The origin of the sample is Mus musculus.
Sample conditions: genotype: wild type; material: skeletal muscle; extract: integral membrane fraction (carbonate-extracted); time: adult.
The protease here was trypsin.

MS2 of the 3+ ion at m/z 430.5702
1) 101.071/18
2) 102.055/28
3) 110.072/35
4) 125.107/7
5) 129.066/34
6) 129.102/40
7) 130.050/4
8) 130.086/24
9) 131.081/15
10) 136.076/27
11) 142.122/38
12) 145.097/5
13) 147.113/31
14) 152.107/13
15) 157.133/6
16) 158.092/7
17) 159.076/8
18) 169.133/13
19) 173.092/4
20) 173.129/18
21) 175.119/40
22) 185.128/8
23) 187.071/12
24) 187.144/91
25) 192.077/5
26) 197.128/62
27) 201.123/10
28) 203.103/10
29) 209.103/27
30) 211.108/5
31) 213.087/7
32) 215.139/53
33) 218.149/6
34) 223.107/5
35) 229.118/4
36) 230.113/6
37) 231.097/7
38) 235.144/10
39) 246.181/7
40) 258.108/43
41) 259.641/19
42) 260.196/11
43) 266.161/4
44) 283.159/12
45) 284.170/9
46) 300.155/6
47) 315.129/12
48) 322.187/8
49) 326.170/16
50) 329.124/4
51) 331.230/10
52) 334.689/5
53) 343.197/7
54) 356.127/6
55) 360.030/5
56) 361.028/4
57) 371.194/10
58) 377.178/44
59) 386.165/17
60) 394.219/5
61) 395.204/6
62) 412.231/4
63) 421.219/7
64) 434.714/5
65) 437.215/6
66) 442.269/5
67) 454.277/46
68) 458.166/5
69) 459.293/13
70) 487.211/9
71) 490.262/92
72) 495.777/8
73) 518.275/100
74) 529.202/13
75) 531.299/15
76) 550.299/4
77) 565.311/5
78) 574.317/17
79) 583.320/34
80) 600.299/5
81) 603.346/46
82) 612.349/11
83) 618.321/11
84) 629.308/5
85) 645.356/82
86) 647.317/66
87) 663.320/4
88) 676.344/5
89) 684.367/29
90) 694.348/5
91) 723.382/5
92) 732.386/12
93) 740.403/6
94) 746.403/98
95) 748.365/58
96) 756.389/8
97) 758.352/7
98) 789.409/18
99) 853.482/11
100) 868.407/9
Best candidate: (fo)-TVAHIQTVQHK
ID confidence: 30%
Other candidates: T(fo)VAHIQTVQHK [5%]
Same sequence; the site is what is uncertain.
Explained peaks (first sequence): 101.071: imm Q | 102.055: a1 | 110.072: imm H | 129.102: y1-H2O | 130.050: b1 | 130.086: y1-NH3 | 147.113: y1 | 201.123: a2 | 211.108: b2-H2O | 229.118: b2 | 266.161: y2-H2O | 284.170: y2 | 300.155: b3 | 394.219: y3-H2O | 395.204: y3-NH3 | 412.231: y3 | 437.215: b4 | 495.777: y8++ | 531.299: y9++ | 550.299: b5 | 612.349: y5 | 723.382: y6-NH3 | 740.403: y6 | 853.482: y7